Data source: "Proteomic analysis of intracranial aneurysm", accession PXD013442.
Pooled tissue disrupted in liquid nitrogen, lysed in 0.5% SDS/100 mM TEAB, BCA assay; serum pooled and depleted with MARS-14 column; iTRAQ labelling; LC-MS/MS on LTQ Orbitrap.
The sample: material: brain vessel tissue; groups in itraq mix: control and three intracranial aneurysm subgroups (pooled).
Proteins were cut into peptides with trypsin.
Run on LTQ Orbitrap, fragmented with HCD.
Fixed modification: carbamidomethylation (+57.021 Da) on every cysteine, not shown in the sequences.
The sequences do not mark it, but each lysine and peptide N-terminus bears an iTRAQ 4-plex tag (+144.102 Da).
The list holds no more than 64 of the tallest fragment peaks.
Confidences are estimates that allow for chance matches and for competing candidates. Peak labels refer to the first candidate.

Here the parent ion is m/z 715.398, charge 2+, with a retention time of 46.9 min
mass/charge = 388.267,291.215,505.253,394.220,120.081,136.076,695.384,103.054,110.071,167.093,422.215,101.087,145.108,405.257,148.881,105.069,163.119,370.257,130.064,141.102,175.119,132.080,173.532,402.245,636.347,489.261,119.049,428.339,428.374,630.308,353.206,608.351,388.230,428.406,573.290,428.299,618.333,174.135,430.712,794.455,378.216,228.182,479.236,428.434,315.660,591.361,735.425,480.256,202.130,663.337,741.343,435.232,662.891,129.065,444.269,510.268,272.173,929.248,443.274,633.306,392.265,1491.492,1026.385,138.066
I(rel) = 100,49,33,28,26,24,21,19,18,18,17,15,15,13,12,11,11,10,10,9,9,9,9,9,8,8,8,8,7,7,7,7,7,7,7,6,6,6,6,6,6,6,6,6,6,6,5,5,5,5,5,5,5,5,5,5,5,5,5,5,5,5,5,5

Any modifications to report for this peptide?
The answer is no.

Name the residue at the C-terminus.
Lysine [K].

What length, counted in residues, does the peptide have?
The peptide has 11 residues.

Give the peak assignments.
291.215 = y1; 388.267 = y2; 608.351 = y4; 695.384 = y5; 794.455 = y6; 202.130 = b1; 422.215 = b3; 636.347 = b5; 370.257 = y2-H2O; 505.253 = b4-H2O; 618.333 = b5-H2O; 174.135 = a1; 394.220 = a3; 136.076 = imm Y; 145.108 = whole tag

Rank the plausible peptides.
GGYTLVSGYPK (99%)

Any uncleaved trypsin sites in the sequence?
Missed cleavages: none.

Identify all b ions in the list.
b1, b3 and b5.